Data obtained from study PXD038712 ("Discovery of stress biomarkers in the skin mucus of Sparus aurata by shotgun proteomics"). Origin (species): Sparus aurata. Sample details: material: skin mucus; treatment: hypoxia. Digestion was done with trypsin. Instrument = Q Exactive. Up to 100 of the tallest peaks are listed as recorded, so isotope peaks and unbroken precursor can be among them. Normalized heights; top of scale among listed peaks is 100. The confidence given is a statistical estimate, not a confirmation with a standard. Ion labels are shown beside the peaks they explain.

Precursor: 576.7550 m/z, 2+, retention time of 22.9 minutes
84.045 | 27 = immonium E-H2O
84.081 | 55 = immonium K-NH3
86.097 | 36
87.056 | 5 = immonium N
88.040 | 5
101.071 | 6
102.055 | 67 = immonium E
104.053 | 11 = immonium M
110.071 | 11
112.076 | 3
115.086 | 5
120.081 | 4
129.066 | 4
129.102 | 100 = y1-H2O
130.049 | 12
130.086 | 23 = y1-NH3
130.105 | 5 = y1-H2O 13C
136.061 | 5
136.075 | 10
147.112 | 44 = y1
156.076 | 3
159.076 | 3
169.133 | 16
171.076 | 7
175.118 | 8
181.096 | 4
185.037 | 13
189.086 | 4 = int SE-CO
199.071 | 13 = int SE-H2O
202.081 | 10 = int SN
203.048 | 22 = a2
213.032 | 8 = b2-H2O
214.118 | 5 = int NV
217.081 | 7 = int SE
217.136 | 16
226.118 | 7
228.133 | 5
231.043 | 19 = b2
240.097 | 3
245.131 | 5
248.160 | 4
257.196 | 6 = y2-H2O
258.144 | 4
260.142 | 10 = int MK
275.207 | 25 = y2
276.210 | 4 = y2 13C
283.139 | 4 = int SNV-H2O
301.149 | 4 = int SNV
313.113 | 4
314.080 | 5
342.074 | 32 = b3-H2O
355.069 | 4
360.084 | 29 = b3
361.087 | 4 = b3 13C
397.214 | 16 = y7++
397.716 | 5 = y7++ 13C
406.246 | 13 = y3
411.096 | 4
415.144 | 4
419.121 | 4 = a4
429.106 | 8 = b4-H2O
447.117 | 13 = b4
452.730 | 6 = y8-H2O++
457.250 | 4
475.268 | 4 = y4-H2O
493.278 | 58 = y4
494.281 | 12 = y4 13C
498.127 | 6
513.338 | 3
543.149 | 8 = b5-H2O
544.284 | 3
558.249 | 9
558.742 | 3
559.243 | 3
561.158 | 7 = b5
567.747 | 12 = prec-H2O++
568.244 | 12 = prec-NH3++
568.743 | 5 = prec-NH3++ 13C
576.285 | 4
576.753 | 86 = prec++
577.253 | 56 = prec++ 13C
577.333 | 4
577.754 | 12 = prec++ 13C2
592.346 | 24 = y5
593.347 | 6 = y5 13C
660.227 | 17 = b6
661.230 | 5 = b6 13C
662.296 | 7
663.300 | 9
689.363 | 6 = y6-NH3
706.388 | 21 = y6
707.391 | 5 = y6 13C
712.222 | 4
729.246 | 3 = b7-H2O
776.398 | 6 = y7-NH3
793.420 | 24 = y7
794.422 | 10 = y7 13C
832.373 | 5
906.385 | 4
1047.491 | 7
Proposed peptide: C[Pyro-carbamidomethyl]SESNVSMKK
Posterior probability: 75%
Measured neutral mass: 1151.495 Da